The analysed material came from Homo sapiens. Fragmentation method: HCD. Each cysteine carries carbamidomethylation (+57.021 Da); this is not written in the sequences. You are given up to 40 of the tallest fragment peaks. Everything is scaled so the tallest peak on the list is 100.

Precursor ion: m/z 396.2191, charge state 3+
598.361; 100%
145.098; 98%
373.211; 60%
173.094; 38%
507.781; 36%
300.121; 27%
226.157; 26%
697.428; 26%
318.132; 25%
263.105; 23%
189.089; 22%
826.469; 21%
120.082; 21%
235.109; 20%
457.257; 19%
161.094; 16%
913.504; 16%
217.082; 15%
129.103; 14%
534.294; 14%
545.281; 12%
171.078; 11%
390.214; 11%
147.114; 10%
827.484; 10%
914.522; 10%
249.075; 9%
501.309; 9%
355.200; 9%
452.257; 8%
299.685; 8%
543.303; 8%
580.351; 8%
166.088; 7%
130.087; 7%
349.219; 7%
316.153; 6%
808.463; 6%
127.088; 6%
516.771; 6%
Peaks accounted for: [(147.11, "y1"), (373.21, "y3"), (501.31, "y4"), (598.36, "y5"), (299.69, "y5²⁺"), (697.43, "y6"), (349.22, "y6²⁺"), (826.47, "y7"), (913.50, "y8"), (457.26, "y8²⁺"), (507.78, "y9²⁺"), (543.30, "y10²⁺"), (173.09, "b2"), (129.10, "y1-H2O"), (130.09, "y1-NH3"), (355.20, "y3-H2O"), (580.35, "y5-H2O"), (808.46, "y7-H2O"), (534.29, "y10-H2O²⁺"), (145.10, "a2"), (390.21, "precursor-H2O³⁺"), (161.09, "internal TS-CO"), (171.08, "internal TS-H2O"), (189.09, "internal TS"), (217.08, "internal SE"), (226.16, "internal PK"), (300.12, "internal TSE-H2O"), (316.15, "internal SEV"), (318.13, "internal TSE"), (452.26, "internal PKPE")]
Call: TATSEVPKPEK
Match probability: 99%
Modifications: none
Monoisotopic mass: 1185.6241 Da
Matched intensity: 85%
Source protein: Probable N-acetyltransferase 16 (NAT16, Q8N8M0)
Neutral mass: 1185.635 Da